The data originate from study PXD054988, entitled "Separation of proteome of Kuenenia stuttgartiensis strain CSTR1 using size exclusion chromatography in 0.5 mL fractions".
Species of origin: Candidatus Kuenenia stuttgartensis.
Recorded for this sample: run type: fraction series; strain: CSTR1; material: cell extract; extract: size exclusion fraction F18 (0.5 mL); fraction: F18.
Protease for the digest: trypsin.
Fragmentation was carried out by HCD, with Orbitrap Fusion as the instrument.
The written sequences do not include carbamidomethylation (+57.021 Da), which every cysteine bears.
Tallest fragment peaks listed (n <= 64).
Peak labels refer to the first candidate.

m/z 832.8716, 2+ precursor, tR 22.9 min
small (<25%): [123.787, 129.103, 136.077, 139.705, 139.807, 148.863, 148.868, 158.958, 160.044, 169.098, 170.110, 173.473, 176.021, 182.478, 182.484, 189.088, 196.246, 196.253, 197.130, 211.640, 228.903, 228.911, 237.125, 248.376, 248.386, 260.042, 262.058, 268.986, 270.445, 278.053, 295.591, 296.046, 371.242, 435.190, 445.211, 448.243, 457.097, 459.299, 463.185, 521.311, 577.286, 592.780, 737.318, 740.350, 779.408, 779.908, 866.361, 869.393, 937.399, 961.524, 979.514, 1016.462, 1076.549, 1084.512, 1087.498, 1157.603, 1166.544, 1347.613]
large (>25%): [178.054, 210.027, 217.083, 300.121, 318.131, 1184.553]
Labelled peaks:
448.24: y4
577.29: y5 +E
740.35: y6 +Y
869.39: y7 +E
1016.46: y8 +F
1087.50: y9 +A
1184.55: y10 +P
592.78: y10++
1347.61: y11 +Y
217.08: b2 +SE
318.13: b3 +T
129.10: y1-H2O
1166.54: y10-H2O
300.12: b3-H2O
463.19: b4-H2O
189.09: a2
169.10: int. PA
445.21: int. PAFE
737.32: int. PAFEYE
136.08: imm Y
Call: SETYPAFEYEEATK
Assignment confidence: 0.99
Formula: C75H105N15O28; Theoretical neutral mass: 1663.7253 Da; Precursor mass error: +2.0 ppm; Share of listed intensity explained: 43%; Residues the ladder does not order: S1-E2, E11-K14